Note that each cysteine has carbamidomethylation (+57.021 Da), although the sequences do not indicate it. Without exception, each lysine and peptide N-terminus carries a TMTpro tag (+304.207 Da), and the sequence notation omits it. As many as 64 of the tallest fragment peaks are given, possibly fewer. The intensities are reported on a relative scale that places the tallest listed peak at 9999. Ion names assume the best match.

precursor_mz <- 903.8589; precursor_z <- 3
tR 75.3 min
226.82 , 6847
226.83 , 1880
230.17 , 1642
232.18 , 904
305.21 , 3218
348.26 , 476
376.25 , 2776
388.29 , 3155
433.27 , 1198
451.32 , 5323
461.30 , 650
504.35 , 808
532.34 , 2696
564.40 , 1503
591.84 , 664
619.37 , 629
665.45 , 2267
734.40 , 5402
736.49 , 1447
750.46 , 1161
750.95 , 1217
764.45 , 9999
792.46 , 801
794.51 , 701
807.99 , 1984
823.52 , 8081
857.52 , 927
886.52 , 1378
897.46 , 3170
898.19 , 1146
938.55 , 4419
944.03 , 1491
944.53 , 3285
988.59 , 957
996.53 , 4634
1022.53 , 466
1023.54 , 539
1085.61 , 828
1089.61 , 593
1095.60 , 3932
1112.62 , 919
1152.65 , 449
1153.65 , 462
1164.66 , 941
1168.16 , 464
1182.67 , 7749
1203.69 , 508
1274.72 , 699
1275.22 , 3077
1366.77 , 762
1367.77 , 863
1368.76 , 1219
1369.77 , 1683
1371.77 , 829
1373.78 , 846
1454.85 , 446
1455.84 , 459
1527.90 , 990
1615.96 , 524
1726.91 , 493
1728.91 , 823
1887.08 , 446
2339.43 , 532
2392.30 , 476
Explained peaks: 305.21 -> whole tag | 348.26 -> a1 | 376.25 -> b1 | 433.27 -> b2 | 451.32 -> y1 | 504.35 -> a3 | 532.34 -> b3 | 564.40 -> y2 | 591.84 -> y8++ | 619.37 -> b4 | 665.45 -> y3 | 734.40 -> b5 | 736.49 -> y4 | 764.45 -> b9++ | 792.46 -> int KPFN[Deamidated] | 794.51 -> int YVVK | 807.99 -> y9++ | 823.52 -> y5 | 857.52 -> y10++ | 886.52 -> b11++ | 897.46 -> b6 | 898.19 -> prec-NH3+++ | 938.55 -> y6 | 944.03 -> b12++ | 944.53 -> b12++ isotope | 988.59 -> y12++ | 996.53 -> b7 | 1085.61 -> y7 | 1089.61 -> y14++ | 1095.60 -> b8 | 1164.66 -> y8-H2O | 1182.67 -> y8 | 1527.90 -> b9
Ranking: {"AGVSDYVVKPFN[Deamidated]SATLK": "high"}
Modifications: deamidation on N12
Chemical formula: C106[13C]21H204N22[15N]6O35
Monoisotopic mass: 2708.5571 Da
Explained intensity: 71%
Protein: Chemotaxis protein CheY (cheY, Q6MM23)
Protein positions: 119-135
Measured neutral mass: 2708.555 Da

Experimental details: Digestion: trypsin. Note that the instrument was Orbitrap Fusion Lumos.